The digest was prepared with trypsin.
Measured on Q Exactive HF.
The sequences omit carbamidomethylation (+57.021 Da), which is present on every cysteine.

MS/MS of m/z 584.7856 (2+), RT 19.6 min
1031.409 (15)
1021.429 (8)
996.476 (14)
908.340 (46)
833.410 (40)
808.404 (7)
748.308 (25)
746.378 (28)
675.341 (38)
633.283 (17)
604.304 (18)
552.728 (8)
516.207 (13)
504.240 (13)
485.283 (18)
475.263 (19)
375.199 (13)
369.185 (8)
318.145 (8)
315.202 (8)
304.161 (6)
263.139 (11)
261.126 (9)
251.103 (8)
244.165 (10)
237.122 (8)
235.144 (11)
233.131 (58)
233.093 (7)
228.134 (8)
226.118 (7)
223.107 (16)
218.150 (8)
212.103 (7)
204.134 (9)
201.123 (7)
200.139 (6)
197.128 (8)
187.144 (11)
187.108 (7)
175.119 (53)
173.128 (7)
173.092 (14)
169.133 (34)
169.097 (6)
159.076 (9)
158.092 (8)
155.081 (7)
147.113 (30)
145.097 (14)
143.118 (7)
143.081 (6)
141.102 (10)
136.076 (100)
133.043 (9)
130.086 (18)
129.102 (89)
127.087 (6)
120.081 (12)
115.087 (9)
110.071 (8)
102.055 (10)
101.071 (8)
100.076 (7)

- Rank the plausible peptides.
  1) ATYSAAEAQTR - 99%

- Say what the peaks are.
  imm(Y) = 136.076 | y(1) = 175.119 | y(8) = 833.410 | y(6) = 675.341 | y(7) = 746.378 | y(4) = 475.263 | y(5) = 604.304 | a(2) = 145.097 | y(9) = 996.476 | b(2) = 173.092 | imm(E) = 102.055 | y(1)-NH3 = 158.092 | b(3)-H2O = 318.145 | imm(Q) = 101.071 | b(2)-H2O = 155.081

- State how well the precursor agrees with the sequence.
  We calculate m/z 584.7833, so the error is +4.0 ppm.